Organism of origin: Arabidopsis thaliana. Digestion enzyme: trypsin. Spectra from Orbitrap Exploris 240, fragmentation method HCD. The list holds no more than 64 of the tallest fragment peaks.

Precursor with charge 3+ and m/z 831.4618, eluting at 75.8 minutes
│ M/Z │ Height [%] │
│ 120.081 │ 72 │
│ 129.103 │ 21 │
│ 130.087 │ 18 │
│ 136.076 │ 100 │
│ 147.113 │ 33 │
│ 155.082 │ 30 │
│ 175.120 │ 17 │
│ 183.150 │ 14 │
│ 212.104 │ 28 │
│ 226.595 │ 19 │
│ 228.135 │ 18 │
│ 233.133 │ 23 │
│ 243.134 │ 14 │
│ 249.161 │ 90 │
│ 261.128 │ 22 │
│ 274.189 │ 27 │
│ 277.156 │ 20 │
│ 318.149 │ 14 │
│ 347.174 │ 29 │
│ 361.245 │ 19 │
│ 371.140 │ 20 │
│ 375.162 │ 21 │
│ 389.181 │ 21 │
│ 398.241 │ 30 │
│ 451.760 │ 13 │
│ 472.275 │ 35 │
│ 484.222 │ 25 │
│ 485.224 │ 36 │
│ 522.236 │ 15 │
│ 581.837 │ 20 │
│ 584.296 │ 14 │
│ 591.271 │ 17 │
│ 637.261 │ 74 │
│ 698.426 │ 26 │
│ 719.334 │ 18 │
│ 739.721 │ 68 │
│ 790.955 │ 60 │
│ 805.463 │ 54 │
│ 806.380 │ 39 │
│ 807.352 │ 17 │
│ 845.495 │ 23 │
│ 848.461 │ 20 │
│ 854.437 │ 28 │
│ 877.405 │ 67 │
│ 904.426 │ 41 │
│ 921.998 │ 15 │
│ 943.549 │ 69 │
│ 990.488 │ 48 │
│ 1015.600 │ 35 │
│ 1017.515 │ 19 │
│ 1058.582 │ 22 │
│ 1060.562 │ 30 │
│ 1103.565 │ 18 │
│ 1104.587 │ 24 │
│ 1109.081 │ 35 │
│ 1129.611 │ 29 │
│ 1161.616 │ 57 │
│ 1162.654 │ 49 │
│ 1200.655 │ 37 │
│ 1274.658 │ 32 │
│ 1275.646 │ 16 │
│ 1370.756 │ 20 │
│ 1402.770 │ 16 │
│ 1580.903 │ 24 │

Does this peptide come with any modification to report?
The answer is no.

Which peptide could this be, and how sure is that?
{"VVIEHGAVPIFVQLLASQSDDVR": 0.99}

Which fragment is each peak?
175.120 y1, 274.189 y2, 591.271 y5, 719.334 y6, 806.380 y7, 877.405 y8, 990.488 y9, 1103.565 y10, 805.463 b8, 451.760 b9^2, 1015.600 b10, 1162.654 b11, 581.837 b11^2, 228.135 internal GAV, 698.426 internal PIFVQL, 120.081 imm F
Probably mixed in: IYPGGYFDPLGLAADPEKLDTLK, charge 3, m/z 831.77; its peaks: 147.113 y1, 277.156 b2, 361.245 y3, 943.549 y8, 1058.582 y9, 1129.611 y10, 1200.655 y11, 1370.756 y13, 1580.903 y15